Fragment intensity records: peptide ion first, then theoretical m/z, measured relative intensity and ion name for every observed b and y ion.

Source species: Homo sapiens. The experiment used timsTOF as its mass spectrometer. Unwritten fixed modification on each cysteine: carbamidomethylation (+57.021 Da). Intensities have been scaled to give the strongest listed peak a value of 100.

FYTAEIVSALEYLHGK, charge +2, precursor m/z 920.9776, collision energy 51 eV
204.134	35 [y2]
311.139	35 [b2]
341.193	100 [y3]
412.187	35 [b3]
454.277	26 [y4]
612.266	44 [b5]
617.341	21 [y5]
725.350	24 [b6]
746.383	47 [y6]
859.467	33 [y7]
930.504	25 [y8]
1017.536	22 [y9]
1116.605	44 [y10]
1224.615	19 [b11]
1229.689	5 [y11]
1358.731	15 [y12]
1429.769	22 [y13]
1530.816	17 [y14]

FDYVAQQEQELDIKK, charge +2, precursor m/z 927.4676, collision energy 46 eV
426.166	29 [b3]
503.319	67 [y4]
525.234	100 [b4]
596.271	58 [b5]
616.403	16 [y5]
724.330	13 [b6]
745.445	22 [y6]
873.504	52 [y7]
981.431	16 [b8]
1002.547	19 [y8]
1130.605	18 [y9]
1238.532	6 [b10]
1258.664	26 [y10]
1329.701	17 [y11]

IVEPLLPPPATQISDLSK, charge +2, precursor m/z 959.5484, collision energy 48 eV
342.202	51 [b3]
439.255	100 [b4]
549.288	64 [y5]
552.339	85 [b5]
662.372	79 [y6]
665.423	87 [b6]
891.478	49 [y8]
1059.568	77 [y10]
1156.621	31 [y11]
1253.674	56 [y12]

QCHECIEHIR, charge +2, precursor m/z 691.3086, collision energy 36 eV
288.203	7 [y2]
289.096	30 [b2]
425.262	74 [y3]
426.155	71 [b3]
554.305	100 [y4]
555.198	41 [b4]
667.389	21 [y5]
715.229	42 [b5]
827.419	47 [y6]
828.313	25 [b6]
956.462	55 [y7]
1093.521	38 [y8]
1094.414	6 [b8]
1253.551	17 [y9]

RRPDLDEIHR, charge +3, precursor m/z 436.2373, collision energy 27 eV
263.148	39 [b4++]
277.656	19 [y4++]
312.178	38 [y2]
377.204	100 [b6++]
425.262	11 [y3]
441.725	38 [b7++]
498.267	50 [b8++]
554.305	28 [y4]
566.797	35 [b9++]
669.331	25 [y5]
782.416	29 [y6]
897.442	41 [y7]
994.495	22 [y8]
995.527	17 [b8]

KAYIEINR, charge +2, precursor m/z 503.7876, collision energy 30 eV
289.162	15 [y2]
363.203	18 [b3]
402.246	27 [y3]
531.289	22 [y4]
605.329	13 [b5]
644.373	44 [y5]
718.413	9 [b6]
807.436	96 [y6]
878.473	100 [y7]

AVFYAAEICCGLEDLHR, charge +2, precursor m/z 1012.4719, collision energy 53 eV
312.178	100 [y2]
318.181	30 [b3]
425.262	51 [y3]
481.245	70 [b4]
540.289	52 [y4]
552.282	93 [b5]
623.319	42 [b6]
669.331	56 [y5]
752.361	10 [b7]
839.437	26 [y7]
865.445	44 [b8]
999.468	46 [y8]
1159.498	65 [y9]
1272.582	34 [y10]
1401.625	77 [y11]
1472.662	13 [y12]
1599.682	31 [b14]

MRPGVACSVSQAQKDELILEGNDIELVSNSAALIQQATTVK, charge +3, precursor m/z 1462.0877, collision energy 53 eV
519.314	71 [y5]
888.515	36 [y8]
958.460	100 [b9]
1107.056	60 [b20++]
1230.705	30 [y12]
1530.849	24 [y15]

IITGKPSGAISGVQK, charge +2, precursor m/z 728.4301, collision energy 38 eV
328.223	42 [b3]
385.245	66 [b4]
431.261	54 [y4]
513.340	54 [b5]
518.293	36 [y5]
610.392	39 [b6]
631.377	25 [y6]
697.424	40 [b7]
759.436	30 [y8]
846.468	28 [y9]
938.567	38 [b10]
943.521	100 [y10]
1128.637	14 [y12]
1181.689	23 [b13]
1229.685	37 [y13]

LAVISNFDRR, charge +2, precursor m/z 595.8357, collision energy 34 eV
284.197	88 [b3]
484.313	29 [b5]
593.315	42 [y4]
707.358	84 [y5]
794.390	52 [y6]
860.451	27 [b8]
907.474	100 [y7]
1077.580	42 [y9]

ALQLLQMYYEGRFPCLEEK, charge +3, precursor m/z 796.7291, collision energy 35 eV
313.187	86 [b3]
426.271	100 [b4]
539.355	95 [b5]
568.282	91 [y9++]
667.414	42 [b6]
678.313	64 [y5]
714.335	79 [y11++]
733.877	50 [b12++]
795.867	72 [y12++]
798.454	45 [b7]
861.387	84 [y13++]
922.434	28 [y7]
925.416	47 [y14++]
981.958	58 [y15++]
1038.500	47 [y16++]
1102.529	75 [y17++]
1427.662	35 [y11]

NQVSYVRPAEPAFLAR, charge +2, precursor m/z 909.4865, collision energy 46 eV
359.240	65 [y3]
674.398	33 [y6]
691.341	85 [b6]
847.442	100 [b7]
971.531	29 [y9]
1144.575	76 [b10]